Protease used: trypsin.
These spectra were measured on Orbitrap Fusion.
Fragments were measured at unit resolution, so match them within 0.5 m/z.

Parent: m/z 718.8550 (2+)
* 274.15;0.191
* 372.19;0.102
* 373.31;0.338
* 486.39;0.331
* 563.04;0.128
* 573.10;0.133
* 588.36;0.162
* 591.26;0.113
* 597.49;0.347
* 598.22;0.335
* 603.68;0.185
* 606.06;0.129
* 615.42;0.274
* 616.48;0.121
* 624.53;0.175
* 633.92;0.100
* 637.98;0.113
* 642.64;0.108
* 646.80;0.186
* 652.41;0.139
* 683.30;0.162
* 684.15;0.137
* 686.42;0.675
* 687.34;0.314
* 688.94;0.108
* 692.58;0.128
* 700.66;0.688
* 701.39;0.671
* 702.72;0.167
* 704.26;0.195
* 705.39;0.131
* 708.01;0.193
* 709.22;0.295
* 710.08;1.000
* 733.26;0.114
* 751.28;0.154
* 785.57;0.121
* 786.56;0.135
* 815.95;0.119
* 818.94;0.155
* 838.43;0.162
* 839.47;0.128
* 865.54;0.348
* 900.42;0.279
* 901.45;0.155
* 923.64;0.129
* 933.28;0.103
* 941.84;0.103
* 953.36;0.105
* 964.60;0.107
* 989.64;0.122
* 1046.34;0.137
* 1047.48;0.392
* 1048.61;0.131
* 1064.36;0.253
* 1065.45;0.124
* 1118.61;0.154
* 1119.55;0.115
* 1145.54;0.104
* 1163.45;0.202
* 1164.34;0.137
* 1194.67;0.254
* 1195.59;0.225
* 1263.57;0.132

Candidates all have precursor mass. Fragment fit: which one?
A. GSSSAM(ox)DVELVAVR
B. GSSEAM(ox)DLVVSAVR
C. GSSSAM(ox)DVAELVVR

C fits best. Matched b and y ions: 11 for A, 5 for B and 15 for C.

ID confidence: 99%
Labelled peaks: 274.15 y2, 373.31 y3, 486.39 y4, 615.42 y5, 686.42 y6, 785.57 y7, 900.42 y8, 1047.48 y9, 1118.61 y10, 646.80 y12++, 751.28 b8, 1064.36 b11, 1163.45 b12, 372.19 b5-H2O, 733.26 b8-H2O, 933.28 b10-H2O, 1046.34 b11-H2O, 1145.54 b12-H2O, 710.08 precursor-H2O++, 616.48 y5 iso1, 687.34 y6 iso1, 901.45 y8 iso1, 1048.61 y9 iso1, 1065.45 b11 iso1, 1119.55 y10 iso1, 1164.34 b12 iso1